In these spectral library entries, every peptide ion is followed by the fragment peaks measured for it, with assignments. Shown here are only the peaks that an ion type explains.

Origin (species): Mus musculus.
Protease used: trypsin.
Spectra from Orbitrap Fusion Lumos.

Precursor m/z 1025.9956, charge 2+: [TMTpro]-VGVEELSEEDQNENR
(175.119,24) y1+
(289.161,18) y2+
(305.214,39) tag ion
(376.289,28) a1+
(404.283,68) b1+
(461.304,17) b2+
(532.248,12) y4+
(532.380,21) a3+
(560.374,16) b3+
(642.296,16) y5-H2O+
(660.305,100) y5+
(689.416,35) b4+
(775.333,15) y6+
(818.458,20) b5+
(904.374,15) y7+
(931.546,19) b6+
(1120.446,17) y9+
(1233.532,28) y10+
(1362.572,24) y11+
(1391.700,19) b10+
(1491.622,12) y12+
(1647.709,40) y14+
Match confidence: 99%

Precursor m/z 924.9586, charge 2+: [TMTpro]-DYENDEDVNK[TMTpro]
(305.214,55) tag ion
(420.241,100) b1+
(451.319,67) y1+
(555.311,8) a2+
(565.363,45) y2+
(583.305,17) b2+
(664.432,37) y3+
(684.353,8) a3+
(712.346,26) b3+
(779.457,16) y4+
(826.390,13) b4+
(908.504,16) y5+
(941.417,47) b5+
(1042.467,7) a6+
(1070.458,13) b6+
(1137.564,13) y7+
(1167.465,7) b7-H2O+
(1185.486,75) b7+
(1284.556,21) b8+
(1398.587,15) b9+
(1429.671,10) y9+
Match confidence: 99%

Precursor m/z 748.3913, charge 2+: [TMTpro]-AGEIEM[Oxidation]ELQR
(175.119,100) y1+
(286.151,29) y2-NH3+
(305.214,61) tag ion
(348.257,20) a1+
(376.252,75) b1+
(416.262,77) y3+
(433.272,20) b2+
(545.305,36) y4+
(562.316,88) b3+
(628.342,92) y5-CH4SO+
(647.404,27) a4+
(675.399,74) b4+
(692.338,23) y5+
(776.447,37) a5+
(804.442,75) b5+
(870.470,55) y7-CH4SO+
(887.473,26) b6-CH4SO+
(1016.522,43) b7-CH4SO+
(1056.530,67) y9-CH4SO+
Match confidence: 99%